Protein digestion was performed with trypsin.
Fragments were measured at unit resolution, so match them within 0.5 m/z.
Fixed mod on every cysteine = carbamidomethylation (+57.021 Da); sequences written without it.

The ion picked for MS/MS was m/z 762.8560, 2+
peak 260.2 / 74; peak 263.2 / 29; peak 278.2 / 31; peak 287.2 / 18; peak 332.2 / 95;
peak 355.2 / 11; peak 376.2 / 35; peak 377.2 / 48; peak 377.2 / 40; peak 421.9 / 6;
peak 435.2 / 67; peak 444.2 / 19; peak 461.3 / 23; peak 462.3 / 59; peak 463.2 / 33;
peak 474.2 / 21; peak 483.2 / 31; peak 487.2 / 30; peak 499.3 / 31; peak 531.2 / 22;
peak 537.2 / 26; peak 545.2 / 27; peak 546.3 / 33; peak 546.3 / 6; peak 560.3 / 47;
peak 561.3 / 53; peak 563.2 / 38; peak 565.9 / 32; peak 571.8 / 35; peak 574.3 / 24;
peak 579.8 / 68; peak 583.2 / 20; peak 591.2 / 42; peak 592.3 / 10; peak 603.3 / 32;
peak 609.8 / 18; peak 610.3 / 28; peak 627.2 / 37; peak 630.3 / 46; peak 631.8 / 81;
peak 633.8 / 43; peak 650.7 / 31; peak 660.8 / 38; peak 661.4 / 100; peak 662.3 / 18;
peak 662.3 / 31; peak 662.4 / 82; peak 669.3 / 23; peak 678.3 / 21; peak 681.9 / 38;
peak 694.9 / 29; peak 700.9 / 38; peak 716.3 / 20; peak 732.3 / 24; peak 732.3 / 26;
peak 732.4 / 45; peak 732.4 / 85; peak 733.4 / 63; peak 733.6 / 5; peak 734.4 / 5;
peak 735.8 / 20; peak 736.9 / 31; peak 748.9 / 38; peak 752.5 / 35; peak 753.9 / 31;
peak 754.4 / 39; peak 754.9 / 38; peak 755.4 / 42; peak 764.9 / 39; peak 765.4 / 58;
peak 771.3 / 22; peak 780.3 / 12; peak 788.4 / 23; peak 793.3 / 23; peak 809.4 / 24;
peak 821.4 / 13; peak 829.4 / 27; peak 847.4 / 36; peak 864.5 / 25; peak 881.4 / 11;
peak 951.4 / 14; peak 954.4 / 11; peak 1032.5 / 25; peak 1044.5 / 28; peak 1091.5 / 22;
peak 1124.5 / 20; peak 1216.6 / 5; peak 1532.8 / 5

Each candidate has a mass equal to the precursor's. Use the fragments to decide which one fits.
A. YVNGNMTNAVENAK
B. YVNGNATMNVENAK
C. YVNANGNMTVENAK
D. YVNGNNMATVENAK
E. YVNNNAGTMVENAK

D, namely YVNGNNMATVENAK. b and y ion matches: 10 for A, 9 for B, 10 for C, 14 for D and 8 for E.

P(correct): 0.99
Peak annotations: y6 = 661.4, y3 = 332.2, y7 = 732.4, y12^2 = 631.8, b3 = 377.2, y5 = 560.3, y10^2 = 546.3, p-H2O^2 = 753.9, b2 = 263.2, b8 = 864.5, y4 = 461.3, b7 = 793.3, b5-NH3 = 531.2, y10 = 1091.5, y4-NH3 = 444.2, b6 = 662.3